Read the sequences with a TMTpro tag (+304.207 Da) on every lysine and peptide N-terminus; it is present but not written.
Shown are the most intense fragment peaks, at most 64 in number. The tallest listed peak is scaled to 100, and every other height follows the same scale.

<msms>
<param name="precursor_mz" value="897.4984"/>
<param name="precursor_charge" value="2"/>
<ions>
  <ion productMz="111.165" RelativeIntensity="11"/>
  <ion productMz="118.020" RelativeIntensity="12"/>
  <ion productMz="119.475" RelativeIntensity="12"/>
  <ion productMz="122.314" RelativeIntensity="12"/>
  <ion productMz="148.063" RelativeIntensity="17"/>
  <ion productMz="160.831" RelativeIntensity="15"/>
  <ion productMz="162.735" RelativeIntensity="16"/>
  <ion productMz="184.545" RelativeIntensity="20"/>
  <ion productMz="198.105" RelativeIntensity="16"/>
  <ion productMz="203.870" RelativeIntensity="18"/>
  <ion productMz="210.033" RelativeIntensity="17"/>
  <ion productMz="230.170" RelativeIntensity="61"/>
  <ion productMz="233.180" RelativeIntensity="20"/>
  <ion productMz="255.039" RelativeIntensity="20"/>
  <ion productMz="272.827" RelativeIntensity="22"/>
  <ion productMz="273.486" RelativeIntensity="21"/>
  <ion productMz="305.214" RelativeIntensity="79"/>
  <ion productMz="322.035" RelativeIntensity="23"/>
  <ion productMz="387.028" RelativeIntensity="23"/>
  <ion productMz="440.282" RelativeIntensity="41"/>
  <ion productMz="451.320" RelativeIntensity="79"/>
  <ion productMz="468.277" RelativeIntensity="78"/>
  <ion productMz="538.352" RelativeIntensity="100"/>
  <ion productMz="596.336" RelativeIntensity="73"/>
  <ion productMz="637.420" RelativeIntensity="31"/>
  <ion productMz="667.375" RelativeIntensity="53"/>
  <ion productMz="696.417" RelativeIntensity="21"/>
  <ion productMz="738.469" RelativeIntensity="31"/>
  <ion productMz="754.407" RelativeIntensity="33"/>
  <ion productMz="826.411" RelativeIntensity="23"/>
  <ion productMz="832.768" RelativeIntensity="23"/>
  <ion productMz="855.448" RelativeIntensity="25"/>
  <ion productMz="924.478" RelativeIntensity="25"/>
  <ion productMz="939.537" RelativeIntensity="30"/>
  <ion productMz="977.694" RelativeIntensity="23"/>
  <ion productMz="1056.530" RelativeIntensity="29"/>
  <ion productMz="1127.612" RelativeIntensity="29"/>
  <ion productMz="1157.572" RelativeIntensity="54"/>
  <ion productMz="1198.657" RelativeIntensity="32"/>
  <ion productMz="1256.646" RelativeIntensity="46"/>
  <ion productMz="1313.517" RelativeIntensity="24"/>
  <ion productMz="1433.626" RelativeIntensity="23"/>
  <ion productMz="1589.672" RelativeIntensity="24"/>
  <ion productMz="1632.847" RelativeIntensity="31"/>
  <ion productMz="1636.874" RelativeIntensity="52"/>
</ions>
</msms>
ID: YQASTSNTVSK
Assignment confidence: confident, 99%
Organism: Mus musculus | Order taken from the database: S6-N7
Peaks accounted for: {"y2": 538.352, "tag ion": 305.214, "y1": 451.320, "b1": 468.277, "b2": 596.336, "b8": 1157.572, "b3": 667.375, "b9": 1256.646, "a1": 440.282, "b4": 754.407, "y9": 1198.657, "y4": 738.469, "y3": 637.420, "y6": 939.537, "y8": 1127.612, "b7": 1056.530, "b6-18": 924.478, "b5": 855.448}

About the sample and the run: Sample species: Mus musculus. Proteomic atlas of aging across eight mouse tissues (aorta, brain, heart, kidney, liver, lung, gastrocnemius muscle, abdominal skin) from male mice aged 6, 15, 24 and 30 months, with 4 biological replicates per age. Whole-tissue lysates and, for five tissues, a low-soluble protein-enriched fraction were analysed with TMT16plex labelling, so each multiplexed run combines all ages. Sample details: strain: C57BL/6J; genotype: wild type; mixed in run: ages 6, 15, 24 and 30 months. Proteins were cut into peptides with trypsin. Measured on Orbitrap Fusion Lumos.